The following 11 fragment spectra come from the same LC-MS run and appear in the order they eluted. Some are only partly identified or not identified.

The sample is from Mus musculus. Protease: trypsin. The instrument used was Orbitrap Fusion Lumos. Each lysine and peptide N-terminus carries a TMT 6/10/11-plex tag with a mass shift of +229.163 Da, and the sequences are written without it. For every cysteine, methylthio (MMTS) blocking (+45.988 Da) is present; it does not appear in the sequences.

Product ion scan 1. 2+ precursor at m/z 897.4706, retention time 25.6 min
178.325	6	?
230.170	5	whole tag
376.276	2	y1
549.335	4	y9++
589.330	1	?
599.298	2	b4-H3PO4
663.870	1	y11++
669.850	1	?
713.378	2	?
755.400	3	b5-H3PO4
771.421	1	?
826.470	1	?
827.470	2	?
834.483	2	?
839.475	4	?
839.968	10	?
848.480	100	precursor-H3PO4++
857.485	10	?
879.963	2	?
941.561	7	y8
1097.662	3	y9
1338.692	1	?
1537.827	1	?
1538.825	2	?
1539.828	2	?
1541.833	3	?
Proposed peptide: AS[Phospho]NDRPPGTGGVK
Estimated confidence: 90%

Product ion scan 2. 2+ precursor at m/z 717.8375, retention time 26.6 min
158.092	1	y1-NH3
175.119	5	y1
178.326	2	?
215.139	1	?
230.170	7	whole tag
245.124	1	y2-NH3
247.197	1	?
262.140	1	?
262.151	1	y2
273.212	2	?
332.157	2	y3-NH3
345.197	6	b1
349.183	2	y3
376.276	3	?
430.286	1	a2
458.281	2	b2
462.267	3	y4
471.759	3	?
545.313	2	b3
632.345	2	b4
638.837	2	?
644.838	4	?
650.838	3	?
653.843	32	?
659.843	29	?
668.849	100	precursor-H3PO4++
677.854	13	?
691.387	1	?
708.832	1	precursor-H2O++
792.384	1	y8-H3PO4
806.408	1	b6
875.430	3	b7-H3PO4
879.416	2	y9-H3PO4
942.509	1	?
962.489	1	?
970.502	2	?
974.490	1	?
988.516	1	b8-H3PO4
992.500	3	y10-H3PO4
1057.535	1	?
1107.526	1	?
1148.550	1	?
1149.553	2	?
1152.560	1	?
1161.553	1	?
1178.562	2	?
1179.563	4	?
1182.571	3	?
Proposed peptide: DLSSSSS[Phospho]LSSR
Estimated confidence: 80%
Runners-up: DLSSS[Phospho]SSLSSR (10%); DLSSSS[Phospho]SLSSR (10%)
Same sequence; the site is what is uncertain.

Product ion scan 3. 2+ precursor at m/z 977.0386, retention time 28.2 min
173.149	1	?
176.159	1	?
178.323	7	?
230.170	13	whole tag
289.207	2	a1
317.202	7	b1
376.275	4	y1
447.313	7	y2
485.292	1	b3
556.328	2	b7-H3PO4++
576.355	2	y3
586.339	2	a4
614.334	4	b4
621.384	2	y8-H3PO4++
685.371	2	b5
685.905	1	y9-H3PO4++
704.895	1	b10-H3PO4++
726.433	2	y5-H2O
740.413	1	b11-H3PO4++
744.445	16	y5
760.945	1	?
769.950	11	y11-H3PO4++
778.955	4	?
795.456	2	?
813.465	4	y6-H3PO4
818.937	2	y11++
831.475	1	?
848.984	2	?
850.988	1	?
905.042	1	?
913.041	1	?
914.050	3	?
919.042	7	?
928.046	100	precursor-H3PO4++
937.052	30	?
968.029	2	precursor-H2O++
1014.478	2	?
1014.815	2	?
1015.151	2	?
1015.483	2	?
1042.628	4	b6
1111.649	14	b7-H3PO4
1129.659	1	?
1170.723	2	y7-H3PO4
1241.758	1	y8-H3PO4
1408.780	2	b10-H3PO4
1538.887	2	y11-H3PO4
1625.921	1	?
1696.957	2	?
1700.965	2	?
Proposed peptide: SPAEAKS[Phospho]PAEAK
Estimated confidence: 99%

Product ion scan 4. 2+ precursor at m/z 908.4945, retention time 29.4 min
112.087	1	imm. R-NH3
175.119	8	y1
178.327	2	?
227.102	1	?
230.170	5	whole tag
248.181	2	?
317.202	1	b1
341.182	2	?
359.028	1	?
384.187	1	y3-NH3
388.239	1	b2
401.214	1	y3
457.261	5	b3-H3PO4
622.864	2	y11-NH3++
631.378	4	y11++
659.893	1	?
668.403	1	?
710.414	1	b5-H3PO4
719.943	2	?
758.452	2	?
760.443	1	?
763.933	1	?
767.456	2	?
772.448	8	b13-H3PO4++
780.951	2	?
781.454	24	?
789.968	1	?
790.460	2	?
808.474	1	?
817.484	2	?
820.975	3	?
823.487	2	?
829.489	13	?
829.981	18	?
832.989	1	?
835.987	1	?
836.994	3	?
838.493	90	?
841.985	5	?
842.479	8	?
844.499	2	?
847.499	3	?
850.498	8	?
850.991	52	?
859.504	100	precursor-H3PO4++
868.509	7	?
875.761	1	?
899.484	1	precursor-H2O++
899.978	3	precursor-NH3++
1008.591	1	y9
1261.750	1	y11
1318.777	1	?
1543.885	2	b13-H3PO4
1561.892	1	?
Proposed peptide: SAS[Phospho]PRRPGLLAPER
Estimated confidence: 90%

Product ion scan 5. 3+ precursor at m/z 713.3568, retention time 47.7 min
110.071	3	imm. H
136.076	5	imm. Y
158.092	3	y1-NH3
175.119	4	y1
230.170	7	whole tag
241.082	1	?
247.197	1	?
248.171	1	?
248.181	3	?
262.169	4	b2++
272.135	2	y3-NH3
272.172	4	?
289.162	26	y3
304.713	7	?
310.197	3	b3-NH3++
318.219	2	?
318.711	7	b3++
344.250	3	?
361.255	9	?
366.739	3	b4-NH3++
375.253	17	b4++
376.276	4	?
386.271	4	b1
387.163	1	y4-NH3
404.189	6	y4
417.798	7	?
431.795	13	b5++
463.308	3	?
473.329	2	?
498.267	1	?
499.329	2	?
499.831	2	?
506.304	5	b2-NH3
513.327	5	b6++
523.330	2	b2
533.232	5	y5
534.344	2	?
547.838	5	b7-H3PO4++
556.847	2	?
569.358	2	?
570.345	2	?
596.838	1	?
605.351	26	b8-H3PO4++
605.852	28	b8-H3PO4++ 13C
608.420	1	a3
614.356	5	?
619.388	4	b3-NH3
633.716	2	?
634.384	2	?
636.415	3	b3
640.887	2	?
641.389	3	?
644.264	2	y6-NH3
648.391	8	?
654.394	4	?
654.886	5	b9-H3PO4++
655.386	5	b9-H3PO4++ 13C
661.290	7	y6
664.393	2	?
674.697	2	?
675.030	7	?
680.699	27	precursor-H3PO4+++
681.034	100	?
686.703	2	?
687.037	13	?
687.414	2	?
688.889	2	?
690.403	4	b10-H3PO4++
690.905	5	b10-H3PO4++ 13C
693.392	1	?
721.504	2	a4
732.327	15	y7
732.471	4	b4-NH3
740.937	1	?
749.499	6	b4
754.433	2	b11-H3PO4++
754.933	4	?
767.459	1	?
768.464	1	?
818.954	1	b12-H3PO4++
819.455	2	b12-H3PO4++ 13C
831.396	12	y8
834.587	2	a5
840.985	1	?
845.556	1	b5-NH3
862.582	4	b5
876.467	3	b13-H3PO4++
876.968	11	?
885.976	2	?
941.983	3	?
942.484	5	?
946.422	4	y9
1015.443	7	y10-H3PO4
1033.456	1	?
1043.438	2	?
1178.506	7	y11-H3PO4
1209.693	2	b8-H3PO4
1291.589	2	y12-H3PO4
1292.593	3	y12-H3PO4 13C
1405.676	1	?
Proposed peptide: RHILIYS[Phospho]DVAQEDGGR
Estimated confidence: 99%

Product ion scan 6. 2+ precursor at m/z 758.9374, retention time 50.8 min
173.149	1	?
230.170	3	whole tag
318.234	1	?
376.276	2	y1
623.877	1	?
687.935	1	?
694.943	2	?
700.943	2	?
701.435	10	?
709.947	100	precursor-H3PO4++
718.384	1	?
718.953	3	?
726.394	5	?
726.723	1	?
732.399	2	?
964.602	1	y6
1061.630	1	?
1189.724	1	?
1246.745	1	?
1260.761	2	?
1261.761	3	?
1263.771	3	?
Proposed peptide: S[Phospho]RVTFQLK
Estimated confidence: 85%
Runners-up: none of these (15%)

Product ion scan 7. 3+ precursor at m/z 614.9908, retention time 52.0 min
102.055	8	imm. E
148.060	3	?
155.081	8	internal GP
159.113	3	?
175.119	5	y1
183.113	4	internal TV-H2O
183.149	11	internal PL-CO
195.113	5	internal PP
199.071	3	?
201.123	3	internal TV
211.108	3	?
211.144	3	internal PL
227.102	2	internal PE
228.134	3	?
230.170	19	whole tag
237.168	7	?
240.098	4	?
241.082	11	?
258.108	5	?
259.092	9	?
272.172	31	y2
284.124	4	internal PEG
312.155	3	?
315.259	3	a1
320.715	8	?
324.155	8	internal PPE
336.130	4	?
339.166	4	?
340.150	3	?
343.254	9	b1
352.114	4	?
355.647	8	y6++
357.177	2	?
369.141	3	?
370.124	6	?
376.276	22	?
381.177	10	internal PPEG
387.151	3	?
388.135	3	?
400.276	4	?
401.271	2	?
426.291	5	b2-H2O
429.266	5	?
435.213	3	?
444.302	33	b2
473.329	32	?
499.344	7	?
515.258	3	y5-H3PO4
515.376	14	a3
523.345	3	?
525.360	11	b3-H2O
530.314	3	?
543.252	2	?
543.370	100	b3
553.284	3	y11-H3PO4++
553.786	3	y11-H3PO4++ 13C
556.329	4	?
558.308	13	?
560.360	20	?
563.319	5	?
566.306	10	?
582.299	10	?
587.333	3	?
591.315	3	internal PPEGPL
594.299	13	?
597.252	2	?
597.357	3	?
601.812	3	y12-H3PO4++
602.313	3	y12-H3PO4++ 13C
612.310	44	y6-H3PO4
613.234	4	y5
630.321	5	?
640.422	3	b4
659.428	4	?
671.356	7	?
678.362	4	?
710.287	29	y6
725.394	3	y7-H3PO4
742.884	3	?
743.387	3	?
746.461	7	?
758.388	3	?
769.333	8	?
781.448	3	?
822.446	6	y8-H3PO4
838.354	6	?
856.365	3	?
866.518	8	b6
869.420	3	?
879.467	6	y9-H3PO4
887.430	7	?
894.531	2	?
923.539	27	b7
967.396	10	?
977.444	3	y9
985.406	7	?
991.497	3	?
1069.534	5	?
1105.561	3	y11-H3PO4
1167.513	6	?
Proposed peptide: ITVPPEGPLPSSS[Phospho]PR
Estimated confidence: 75%
Runners-up: ITVPPEGPLPSS[Phospho]SPR (10%); ITVPPEGPLPS[Phospho]SSPR (10%)
Same sequence; the site is what is uncertain.

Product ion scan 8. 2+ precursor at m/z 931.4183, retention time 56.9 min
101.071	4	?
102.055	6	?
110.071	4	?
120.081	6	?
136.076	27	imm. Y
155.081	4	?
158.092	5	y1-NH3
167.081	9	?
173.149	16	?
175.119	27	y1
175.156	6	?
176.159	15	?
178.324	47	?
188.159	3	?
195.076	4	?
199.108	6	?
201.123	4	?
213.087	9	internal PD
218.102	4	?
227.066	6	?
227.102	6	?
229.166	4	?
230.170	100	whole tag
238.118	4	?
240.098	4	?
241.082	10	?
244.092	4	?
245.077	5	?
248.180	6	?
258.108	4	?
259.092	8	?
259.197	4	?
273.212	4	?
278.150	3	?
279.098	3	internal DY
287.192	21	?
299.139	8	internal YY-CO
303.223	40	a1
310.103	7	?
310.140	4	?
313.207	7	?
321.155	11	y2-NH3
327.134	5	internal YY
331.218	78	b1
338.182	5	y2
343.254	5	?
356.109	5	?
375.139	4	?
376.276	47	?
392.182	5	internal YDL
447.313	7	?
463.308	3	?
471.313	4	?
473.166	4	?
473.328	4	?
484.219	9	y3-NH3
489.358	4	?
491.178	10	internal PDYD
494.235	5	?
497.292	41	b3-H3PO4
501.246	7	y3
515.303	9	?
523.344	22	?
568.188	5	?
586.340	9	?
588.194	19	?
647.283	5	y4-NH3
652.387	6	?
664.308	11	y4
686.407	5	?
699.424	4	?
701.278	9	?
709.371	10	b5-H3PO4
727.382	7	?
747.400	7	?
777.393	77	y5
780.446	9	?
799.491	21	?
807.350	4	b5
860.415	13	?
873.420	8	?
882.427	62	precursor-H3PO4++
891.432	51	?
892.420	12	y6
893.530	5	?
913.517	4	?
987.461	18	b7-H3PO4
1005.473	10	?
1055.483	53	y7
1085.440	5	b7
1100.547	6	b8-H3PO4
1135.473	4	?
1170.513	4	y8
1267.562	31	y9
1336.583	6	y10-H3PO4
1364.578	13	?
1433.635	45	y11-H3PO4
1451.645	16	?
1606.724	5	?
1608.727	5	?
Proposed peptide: TPS[Phospho]PDYDLYYYR
Estimated confidence: 99%

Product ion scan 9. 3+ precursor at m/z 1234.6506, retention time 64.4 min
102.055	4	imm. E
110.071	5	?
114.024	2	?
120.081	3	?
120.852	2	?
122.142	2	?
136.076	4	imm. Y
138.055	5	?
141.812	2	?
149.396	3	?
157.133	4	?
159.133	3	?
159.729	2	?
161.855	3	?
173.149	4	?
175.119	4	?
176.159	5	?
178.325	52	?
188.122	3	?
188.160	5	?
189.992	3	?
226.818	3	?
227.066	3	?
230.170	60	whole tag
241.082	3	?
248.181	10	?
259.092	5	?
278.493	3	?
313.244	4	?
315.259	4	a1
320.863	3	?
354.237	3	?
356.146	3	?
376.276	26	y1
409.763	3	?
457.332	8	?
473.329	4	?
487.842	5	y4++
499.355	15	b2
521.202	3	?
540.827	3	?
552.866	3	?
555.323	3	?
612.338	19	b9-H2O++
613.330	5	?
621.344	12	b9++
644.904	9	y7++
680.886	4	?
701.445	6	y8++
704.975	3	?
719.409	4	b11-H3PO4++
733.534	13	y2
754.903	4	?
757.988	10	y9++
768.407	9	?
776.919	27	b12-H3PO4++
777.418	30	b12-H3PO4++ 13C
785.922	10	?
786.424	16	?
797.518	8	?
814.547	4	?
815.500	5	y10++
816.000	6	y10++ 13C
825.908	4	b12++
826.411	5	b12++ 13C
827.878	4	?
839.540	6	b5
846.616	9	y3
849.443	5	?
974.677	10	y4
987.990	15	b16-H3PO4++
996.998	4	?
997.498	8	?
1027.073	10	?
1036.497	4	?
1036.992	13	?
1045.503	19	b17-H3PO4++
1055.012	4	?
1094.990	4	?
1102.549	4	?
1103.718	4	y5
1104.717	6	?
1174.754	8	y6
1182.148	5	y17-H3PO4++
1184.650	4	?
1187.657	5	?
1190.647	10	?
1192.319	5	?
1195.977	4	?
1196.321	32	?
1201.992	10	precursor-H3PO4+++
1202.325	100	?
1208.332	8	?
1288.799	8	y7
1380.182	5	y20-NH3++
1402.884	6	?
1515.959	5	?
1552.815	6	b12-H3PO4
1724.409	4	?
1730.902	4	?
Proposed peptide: LRPSRSAEDLT[Phospho]DGSYDDILNAEQLKK
Estimated confidence: 90%
Runners-up: LRPSRS[Phospho]AEDLTDGSYDDILNAEQLKK (5%)
Same sequence; the site is what is uncertain.

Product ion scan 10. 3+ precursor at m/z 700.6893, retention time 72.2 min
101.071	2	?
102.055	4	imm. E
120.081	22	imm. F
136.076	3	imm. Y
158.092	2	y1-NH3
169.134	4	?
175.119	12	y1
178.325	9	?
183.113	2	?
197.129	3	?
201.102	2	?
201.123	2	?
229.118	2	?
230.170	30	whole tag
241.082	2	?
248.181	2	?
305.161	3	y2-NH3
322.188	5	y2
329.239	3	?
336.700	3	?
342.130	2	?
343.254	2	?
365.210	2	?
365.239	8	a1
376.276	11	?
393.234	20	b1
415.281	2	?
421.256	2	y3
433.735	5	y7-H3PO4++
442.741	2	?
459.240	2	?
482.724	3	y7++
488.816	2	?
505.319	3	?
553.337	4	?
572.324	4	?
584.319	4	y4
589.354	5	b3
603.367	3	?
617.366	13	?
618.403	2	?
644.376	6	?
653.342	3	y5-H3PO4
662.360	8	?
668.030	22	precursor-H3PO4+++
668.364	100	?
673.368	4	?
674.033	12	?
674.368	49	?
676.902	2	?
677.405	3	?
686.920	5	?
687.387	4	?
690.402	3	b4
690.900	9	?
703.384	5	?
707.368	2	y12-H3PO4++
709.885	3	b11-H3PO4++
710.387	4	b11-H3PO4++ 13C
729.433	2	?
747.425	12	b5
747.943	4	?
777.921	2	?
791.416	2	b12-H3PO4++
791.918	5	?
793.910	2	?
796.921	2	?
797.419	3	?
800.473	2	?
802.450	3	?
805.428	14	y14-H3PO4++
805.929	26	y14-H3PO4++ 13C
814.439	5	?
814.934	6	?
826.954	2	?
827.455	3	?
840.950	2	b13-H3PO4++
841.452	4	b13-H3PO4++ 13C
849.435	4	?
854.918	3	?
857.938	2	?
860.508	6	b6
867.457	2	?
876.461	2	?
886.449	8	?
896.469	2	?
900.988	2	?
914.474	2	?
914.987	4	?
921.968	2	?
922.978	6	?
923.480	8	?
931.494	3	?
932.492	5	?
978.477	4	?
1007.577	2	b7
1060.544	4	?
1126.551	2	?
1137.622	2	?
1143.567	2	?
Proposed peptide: YPVTGLFEGRS[Phospho]YVFR
Estimated confidence: 99%

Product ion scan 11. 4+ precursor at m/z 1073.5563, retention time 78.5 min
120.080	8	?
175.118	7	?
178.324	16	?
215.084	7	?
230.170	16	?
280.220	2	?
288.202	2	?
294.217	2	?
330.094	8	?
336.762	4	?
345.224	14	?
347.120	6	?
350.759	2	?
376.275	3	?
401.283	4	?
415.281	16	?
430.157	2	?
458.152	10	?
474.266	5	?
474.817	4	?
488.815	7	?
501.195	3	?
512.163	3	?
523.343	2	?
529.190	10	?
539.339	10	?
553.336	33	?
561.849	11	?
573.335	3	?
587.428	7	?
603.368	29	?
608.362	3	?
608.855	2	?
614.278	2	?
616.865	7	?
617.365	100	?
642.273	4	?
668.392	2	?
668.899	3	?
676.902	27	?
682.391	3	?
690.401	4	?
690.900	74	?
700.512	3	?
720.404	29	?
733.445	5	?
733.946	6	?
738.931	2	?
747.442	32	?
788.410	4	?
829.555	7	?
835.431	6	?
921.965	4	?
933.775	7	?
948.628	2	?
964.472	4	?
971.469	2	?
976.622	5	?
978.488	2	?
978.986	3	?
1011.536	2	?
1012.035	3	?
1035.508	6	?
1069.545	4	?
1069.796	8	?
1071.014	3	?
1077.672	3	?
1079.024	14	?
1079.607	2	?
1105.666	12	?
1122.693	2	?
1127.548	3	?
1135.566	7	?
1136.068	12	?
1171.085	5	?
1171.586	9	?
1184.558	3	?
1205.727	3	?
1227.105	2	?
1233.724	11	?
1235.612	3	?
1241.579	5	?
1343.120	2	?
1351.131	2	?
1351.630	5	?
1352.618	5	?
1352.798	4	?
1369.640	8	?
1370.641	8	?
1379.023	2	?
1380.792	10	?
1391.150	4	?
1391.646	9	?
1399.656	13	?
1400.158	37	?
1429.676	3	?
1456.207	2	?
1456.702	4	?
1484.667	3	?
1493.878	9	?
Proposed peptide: no confident match